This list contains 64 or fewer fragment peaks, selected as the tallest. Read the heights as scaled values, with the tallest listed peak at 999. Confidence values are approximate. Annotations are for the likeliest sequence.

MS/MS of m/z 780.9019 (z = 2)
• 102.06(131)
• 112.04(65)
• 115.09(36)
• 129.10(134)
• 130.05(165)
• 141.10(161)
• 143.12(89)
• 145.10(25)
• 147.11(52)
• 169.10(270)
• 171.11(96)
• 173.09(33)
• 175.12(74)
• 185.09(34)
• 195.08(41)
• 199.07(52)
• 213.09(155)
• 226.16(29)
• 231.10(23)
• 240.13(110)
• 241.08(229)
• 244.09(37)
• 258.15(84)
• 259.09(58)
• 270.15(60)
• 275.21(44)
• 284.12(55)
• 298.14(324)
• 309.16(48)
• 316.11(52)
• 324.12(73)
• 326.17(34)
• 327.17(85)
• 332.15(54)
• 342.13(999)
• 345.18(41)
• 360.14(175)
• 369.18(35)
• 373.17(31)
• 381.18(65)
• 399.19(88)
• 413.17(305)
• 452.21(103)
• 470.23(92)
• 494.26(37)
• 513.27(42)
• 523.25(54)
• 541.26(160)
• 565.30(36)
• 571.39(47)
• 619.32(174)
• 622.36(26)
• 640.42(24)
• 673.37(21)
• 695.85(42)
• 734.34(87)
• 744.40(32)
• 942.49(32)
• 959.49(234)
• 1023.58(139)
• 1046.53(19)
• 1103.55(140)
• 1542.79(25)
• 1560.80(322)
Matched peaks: 175.12 -> y1 +R, 619.32 -> y6, 734.34 -> y7 +D, 959.49 -> y9 +PK, 1046.53 -> y10 +S, 1103.55 -> y11 +G, 695.85 -> y14++ +SSL, 171.11 -> b2 +GL, 258.15 -> b3 +S, 345.18 -> b4 +S, 942.49 -> b10, 240.13 -> b3-H2O, 327.17 -> b4-H2O, 143.12 -> a2, 1560.80 -> precursor
Top hit: GLSSLGSPKDSQGTAR
Chance of being right: 0.99
Calculated mass: 1559.7903 Da
Error: -0.7 ppm
Explained intensity: 25%
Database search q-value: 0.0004
Protein's organism: Mus musculus
Observed mass: 1559.789 Da
Residues whose order the peaks leave open: G1-L2, P8-K9, S11-A15

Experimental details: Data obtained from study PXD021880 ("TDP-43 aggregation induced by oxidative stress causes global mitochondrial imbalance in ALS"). The origin of the sample is Mus musculus. Digestion of the proteins employed trypsin. Mass spectrometer used: Q Exactive HF. Charge deconvolution was applied to those fragments whose charge was readable.